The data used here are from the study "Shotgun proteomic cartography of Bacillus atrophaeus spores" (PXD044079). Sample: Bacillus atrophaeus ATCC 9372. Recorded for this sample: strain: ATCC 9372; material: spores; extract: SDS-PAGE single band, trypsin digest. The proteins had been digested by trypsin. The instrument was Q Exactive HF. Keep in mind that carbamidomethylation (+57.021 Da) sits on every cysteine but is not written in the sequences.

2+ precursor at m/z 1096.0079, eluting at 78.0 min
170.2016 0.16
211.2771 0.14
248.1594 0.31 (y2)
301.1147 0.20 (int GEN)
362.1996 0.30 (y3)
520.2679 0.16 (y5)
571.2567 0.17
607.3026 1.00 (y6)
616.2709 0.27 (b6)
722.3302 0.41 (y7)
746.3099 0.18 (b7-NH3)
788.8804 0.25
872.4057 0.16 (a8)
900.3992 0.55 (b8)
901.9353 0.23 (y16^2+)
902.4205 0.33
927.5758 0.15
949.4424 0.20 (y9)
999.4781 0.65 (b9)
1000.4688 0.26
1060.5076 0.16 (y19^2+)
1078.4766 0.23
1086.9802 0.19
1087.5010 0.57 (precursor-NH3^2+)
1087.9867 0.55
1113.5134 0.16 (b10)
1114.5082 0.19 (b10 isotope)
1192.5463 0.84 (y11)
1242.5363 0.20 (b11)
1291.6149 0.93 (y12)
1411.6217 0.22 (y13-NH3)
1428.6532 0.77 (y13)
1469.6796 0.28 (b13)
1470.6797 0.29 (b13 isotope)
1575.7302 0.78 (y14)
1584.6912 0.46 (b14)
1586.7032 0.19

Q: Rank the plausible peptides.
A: AMGENIFHVNENIDSGTNTK 99%

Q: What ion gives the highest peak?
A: That's y6 at m/z 607.3026, in other words the last 6 residues (SGTNTK), charge 1+.

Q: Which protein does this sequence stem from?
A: 3-hydroxyisobutyrate dehydrogenase (BATR1942_02815, A0ABM5LUM6), residues 153 to 172.

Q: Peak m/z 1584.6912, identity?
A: The signal at m/z 1584.6912 corresponds to b14, namely the first 14 residues (AMGENIFHVNENID), charge 1+.

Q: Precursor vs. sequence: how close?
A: m/z (calc) = 1096.0078; error = 0.0 ppm.